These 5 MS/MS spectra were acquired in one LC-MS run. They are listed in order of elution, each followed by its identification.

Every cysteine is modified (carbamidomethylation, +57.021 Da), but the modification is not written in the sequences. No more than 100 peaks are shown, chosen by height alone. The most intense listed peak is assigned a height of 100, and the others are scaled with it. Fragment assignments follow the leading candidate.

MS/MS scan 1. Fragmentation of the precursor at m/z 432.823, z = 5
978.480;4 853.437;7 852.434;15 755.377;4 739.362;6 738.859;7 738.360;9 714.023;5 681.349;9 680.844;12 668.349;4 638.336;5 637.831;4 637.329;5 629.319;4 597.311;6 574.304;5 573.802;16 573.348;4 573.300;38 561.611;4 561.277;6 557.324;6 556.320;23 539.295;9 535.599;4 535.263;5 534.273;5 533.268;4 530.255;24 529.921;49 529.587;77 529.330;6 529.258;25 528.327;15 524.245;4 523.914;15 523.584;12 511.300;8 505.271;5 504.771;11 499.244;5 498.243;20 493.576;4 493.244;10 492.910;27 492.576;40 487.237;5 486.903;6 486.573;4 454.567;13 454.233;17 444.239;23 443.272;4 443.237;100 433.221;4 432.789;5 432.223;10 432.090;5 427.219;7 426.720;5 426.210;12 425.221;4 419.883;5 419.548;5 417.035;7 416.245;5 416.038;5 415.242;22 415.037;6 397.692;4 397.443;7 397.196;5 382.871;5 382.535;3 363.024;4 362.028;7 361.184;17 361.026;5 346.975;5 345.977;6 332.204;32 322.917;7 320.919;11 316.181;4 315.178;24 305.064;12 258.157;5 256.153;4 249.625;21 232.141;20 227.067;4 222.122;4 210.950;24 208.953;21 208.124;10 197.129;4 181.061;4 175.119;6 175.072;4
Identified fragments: 175.119 is y1, 232.141 is y2, 361.184 is y3, 498.243 is y4, 249.625 is y4^2, 597.311 is y5, 668.349 is y6, 755.377 is y7, 852.434 is y8, 426.720 is y8^2, 504.771 is y9^2, 573.300 is y10^2, 382.535 is y10^3, 637.329 is y11^2, 425.221 is y11^3, 680.844 is y12^2, 454.233 is y12^3, 738.360 is y13^2, 492.576 is y13^3, 535.263 is y14^3, 258.157 is b2, 315.178 is b3, 443.237 is b4, 222.122 is b4^2, 556.320 is b5, 426.210 is b4-NH3, 539.295 is b5-NH3, 415.242 is a4, 528.327 is a5, 316.181 is b3 iso1, 382.871 is y10^3 iso1, 416.245 is a4 iso1, 427.219 is y8^2 iso1, 444.239 is b4 iso1, 454.567 is y12^3 iso1, 492.910 is y13^3 iso1, 493.244 is y13^3 iso2, 493.576 is y13^3 iso3, 499.244 is y4 iso1, 505.271 is y9^2 iso1, 529.330 is a5 iso1, 535.599 is y14^3 iso1, 557.324 is b5 iso1, 573.802 is y10^2 iso1, 574.304 is y10^2 iso2, 637.831 is y11^2 iso1, 638.336 is y11^2 iso2, 681.349 is y12^2 iso1, 738.859 is y13^2 iso1, 739.362 is y13^2 iso2, 853.437 is y8 iso1
Peptide call: RTGQLQDSQHRPSAVHEGR at M+1 (confident)
PTMs: none; Precursor neutral mass: 2159.079 Da (M+1 peak)

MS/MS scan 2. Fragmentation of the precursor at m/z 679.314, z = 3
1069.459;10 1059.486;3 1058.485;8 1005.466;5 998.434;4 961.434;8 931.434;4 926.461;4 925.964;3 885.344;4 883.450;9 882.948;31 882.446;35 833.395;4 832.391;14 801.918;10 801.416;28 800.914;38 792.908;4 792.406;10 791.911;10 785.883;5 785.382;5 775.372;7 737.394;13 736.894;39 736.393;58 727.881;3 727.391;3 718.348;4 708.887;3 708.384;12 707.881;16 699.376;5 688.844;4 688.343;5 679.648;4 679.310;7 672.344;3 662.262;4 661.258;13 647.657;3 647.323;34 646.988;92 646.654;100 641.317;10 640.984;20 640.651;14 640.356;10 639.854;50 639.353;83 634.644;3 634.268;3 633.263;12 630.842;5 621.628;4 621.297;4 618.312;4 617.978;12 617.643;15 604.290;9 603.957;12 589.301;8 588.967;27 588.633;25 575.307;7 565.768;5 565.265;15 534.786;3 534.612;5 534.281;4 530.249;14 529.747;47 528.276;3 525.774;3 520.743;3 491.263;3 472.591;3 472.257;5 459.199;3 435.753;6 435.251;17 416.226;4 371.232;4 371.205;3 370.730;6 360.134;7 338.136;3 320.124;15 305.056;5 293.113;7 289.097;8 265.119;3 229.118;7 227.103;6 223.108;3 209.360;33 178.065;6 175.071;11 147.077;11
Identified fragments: 370.730 is y6^2, 435.251 is y7^2, 688.343 is y11^2, 785.382 is y13^2, 931.434 is y15^2, 175.071 is b2, 338.136 is b3, 661.258 is b6, 491.263 is y8-NH3^2, 534.281 is y9-H3PO4^2, 639.353 is y11-H3PO4^2, 707.881 is y12-H3PO4^2, 736.393 is y13-H3PO4^2, 800.914 is y14-H3PO4^2, 882.446 is y15-H3PO4^2, 925.964 is y16-H3PO4^2, 320.124 is b3-H2O, 1069.459 is b10-H3PO4, 147.077 is a2, 633.263 is a6, 646.654 is p-H3PO4^3, 679.310 is p^3, 265.119 is int YE-CO, 293.113 is int YE, 371.232 is y6^2 iso1, 435.753 is y7^2 iso1, 534.786 is y9-H3PO4^2 iso1, 634.268 is a6 iso1, 639.854 is y11-H3PO4^2 iso1, 640.356 is y11-H3PO4^2 iso2, 646.988 is p-H3PO4^3 iso1, 647.323 is p-H3PO4^3 iso2, 647.657 is p-H3PO4^3 iso3, 662.262 is b6 iso1, 679.648 is p^3 iso1, 688.844 is y11^2 iso1, 708.384 is y12-H3PO4^2 iso1, 708.887 is y12-H3PO4^2 iso2, 736.894 is y13-H3PO4^2 iso1, 737.394 is y13-H3PO4^2 iso2, 785.883 is y13^2 iso1, 801.416 is y14-H3PO4^2 iso1, 801.918 is y14-H3PO4^2 iso2, 882.948 is y15-H3PO4^2 iso1, 883.450 is y15-H3PO4^2 iso2, 926.461 is y16-H3PO4^2 iso1
Peptide call: SSYEGHPLS(+79.97)EERRPSPK (confident)
PTMs: phosphorylation on S9; Precursor neutral mass: 2034.920 Da

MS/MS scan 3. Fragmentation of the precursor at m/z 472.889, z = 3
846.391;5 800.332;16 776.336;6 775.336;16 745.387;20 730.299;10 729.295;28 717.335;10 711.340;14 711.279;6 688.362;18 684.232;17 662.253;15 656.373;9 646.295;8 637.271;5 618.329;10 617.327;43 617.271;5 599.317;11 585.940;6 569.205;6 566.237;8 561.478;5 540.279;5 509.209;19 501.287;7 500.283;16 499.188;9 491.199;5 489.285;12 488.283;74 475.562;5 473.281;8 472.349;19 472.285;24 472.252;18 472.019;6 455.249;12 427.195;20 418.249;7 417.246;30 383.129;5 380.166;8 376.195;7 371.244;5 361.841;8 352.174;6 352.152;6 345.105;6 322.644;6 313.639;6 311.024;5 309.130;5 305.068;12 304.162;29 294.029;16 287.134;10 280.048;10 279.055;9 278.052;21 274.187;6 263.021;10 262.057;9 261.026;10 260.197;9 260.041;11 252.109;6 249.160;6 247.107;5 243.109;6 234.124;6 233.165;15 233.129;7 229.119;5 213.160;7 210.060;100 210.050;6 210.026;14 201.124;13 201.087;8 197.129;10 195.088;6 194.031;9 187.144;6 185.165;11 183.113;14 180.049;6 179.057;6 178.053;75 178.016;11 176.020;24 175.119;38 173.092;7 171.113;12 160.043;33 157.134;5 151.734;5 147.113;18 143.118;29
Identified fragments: 175.119 is y1, 304.162 is y2, 417.246 is y3, 488.283 is y4, 617.327 is y5, 688.362 is y6, 745.387 is y7, 252.109 is b3, 309.130 is b4, 380.166 is b5, 509.209 is b6, 729.295 is b8, 800.332 is b9, 287.134 is y2-NH3, 599.317 is y5-H2O, 491.199 is b6-H2O, 711.279 is b8-H2O, 352.174 is a5, 418.249 is y3 iso1, 489.285 is y4 iso1, 618.329 is y5 iso1, 730.299 is b8 iso1
Peptide call: GGHGAEYGAEALER (confident)
PTMs: none; Precursor neutral mass: 1415.645 Da

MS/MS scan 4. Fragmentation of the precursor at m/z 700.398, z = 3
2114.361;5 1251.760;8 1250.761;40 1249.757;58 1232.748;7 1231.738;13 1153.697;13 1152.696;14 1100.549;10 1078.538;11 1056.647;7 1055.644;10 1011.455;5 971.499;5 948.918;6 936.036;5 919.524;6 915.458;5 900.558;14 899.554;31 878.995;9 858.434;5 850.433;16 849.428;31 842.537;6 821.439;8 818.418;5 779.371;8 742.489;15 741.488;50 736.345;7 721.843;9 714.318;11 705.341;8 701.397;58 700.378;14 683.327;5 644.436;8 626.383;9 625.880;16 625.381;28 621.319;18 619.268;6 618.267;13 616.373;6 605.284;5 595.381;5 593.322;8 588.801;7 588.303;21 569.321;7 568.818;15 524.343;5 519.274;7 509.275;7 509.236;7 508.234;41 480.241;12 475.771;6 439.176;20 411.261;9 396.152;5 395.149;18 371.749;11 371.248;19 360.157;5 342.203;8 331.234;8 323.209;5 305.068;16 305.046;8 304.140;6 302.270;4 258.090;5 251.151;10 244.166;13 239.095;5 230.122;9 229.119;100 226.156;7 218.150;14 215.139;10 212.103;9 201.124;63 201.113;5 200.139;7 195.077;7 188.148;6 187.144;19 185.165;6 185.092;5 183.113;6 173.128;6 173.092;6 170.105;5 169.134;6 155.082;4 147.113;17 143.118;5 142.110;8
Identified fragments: 147.113 is y1, 218.150 is y2, 331.234 is y3, 644.436 is y6, 741.488 is y7, 371.248 is y7^2, 842.537 is y8, 899.554 is y9, 1055.644 is y11, 1152.696 is y12, 1249.757 is y13, 625.381 is y13^2, 878.995 is y17^2, 229.119 is b2, 342.203 is b3, 736.345 is b6, 849.428 is b7, 1100.549 is b10, 200.139 is y2-H2O, 1231.738 is y13-H2O, 616.373 is y13-H2O^2, 201.124 is a2, 821.439 is a7, 155.082 is int PG, 185.092 is int PS, 251.151 is int HL, 258.090 is int PC, 395.149 is int PCH, 411.261 is int PSLL, 508.234 is int LPCH, 509.275 is int PPGVGT, 524.343 is int PSLLI, 595.381 is int PSLLIA, 605.284 is int PCHLP, 230.122 is b2 iso1, 371.749 is y7^2 iso1, 396.152 is int PCH iso1, 509.236 is int LPCH iso1, 625.880 is y13^2 iso1, 626.383 is y13^2 iso2, 742.489 is y7 iso1, 850.433 is b7 iso1, 900.558 is y9 iso1, 1056.647 is y11 iso1, 1153.697 is y12 iso1, 1232.748 is y13-H2O iso1, 1250.761 is y13 iso1, 1251.760 is y13 iso2
Peptide call: VELPCHLPPGVGTPSLLIAK at M+1 (confident)
PTMs: only the fixed ones; Precursor neutral mass: 2098.172 Da (M+1 peak)

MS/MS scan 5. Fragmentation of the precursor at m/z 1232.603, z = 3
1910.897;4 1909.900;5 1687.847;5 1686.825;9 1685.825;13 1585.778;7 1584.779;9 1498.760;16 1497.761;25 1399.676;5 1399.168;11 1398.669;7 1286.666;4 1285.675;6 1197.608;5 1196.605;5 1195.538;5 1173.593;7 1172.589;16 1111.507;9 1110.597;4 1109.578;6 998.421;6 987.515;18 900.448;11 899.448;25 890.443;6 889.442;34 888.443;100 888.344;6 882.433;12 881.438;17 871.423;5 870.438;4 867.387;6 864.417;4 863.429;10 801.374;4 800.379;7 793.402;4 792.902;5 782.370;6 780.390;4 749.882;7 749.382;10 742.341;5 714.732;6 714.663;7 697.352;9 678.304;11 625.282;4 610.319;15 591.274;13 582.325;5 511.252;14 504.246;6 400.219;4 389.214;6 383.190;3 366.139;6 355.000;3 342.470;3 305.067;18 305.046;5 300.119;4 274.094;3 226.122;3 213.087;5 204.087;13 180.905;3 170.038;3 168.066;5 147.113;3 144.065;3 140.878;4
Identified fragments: 147.113 is y1, 389.214 is y3, 504.246 is y4, 591.274 is y5, 678.304 is y6, 888.443 is y8, 987.515 is y9, 1172.589 is y11, 1285.675 is y12, 1497.761 is y14, 749.382 is y14^2, 1584.779 is y15, 792.902 is y15^2, 1685.825 is y16, 1398.669 is y26^2, 800.379 is b8, 899.448 is b9, 1109.578 is b11, 1196.605 is b12, 870.438 is y8-H2O, 871.423 is y8-NH3, 782.370 is b8-H2O, 881.438 is b9-H2O, 213.087 is int PD, 300.119 is int SPD, 383.190 is int PDLG, 511.252 is int PDLGQ, 610.319 is int PDLGQV, 625.282 is int PLSPDD, 749.882 is y14^2 iso1, 793.402 is y15^2 iso1, 889.442 is y8 iso1, 890.443 is y8 iso2, 900.448 is b9 iso1, 1173.593 is y11 iso1, 1197.608 is b12 iso1, 1399.168 is y26^2 iso1, 1399.676 is y26^2 iso2, 1498.760 is y14 iso1, 1585.778 is y15 iso1, 1686.825 is y16 iso1
Peptide call: TTSPDLGQVPLSPDDNQMITSPDLGQVPLSSDNQK at M+1 (probable)
PTMs: none; Precursor neutral mass: 3694.787 Da (M+1 peak)

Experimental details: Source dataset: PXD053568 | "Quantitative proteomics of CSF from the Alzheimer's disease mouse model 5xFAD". Origin (species): Mus musculus. The study tests how amyloid pathology in the 5xFAD Alzheimer's disease mouse model changes the cerebrospinal fluid proteome, using an improved CSF collection method. CSF from 7-month-old 5xFAD mice and wild-type littermates (n = 5 each) was analysed by label-free LC-MS/MS with both data-dependent and data-independent acquisition. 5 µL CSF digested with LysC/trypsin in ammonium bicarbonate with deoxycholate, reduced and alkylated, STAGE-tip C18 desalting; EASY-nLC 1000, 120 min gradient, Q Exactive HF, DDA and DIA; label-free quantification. Experimental condition: material: cerebrospinal fluid. Proteolytic enzyme: trypsin. Acquisition details: instrument Q Exactive HF, fragmentation HCD.